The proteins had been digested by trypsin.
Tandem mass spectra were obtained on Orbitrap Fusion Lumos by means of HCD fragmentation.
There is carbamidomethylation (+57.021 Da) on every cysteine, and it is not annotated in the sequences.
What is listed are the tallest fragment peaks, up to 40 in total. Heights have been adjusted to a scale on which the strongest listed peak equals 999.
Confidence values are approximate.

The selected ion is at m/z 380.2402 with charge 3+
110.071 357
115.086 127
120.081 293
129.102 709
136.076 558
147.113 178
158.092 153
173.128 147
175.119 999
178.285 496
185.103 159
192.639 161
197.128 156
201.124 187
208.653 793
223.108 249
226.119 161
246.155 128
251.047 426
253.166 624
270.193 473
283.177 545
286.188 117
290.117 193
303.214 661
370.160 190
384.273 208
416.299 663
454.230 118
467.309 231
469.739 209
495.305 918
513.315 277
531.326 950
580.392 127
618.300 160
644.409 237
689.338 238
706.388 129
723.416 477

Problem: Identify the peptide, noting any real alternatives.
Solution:
- IRPQIDLKR, 99%

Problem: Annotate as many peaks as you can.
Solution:
ion	m/z
y1	175.119
y4	531.326
b4	495.305
y3^2	208.653
y3	416.299
y2	303.214
b2-NH3	253.166
b6	723.416
b2	270.193
y8^2	513.315
y5	644.409
a4	467.309
int. PQ	226.119
y1-NH3	158.092
b6-NH3	706.388
int. PQID	454.230
y2-NH3	286.188